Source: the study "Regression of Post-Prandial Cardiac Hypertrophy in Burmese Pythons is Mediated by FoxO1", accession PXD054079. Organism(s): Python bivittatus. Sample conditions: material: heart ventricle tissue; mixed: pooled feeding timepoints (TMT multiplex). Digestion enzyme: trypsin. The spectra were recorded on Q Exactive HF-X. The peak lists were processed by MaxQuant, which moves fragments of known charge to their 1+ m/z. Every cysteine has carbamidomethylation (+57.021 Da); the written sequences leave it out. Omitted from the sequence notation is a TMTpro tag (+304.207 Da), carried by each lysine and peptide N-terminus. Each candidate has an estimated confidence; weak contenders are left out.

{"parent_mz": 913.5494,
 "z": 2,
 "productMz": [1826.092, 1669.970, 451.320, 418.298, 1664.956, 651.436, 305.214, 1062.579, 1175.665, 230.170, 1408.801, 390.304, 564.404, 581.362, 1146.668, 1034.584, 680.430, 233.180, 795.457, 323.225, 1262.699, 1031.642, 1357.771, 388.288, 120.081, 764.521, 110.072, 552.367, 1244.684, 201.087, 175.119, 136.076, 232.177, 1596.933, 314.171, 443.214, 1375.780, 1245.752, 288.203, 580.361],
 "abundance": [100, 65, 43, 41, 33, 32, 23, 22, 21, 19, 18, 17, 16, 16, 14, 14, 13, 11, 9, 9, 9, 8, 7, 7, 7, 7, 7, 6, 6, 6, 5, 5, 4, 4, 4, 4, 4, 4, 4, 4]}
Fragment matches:
mz,ion
451.32,y1 +K
564.40,y2 +L
651.44,y3 +S
764.52,y4 +I
1031.64,y7 +D[Dehydrated]GL
1146.67,y8 +D
1408.80,y10 +YV
418.30,b1 +I
581.36,b2 +Y
680.43,b3 +V
795.46,b4 +D
1062.58,b7 +D[Dehydrated]GL
1175.67,b8 +I
1262.70,b9 +S
1375.78,b10 +L
1244.68,b9-H2O
1357.77,b10-H2O
390.30,a1
1034.58,a7
1826.09,precursor
136.08,imm. Y
305.21,tag ion
Suggested sequence: IYVDD[Dehydrated]GLISLK
Posterior probability: 85%
Elemental formula: C73[13C]14H142N14[15N]4O23 | Mass error: -0.2 ppm | Explained intensity: 69% | Source protein: Pyruvate kinase (PKM, A0A9F2Q4F9) | Location: 169-179 | Protein's organism: Python bivittatus | Observed mass: 1825.084 Da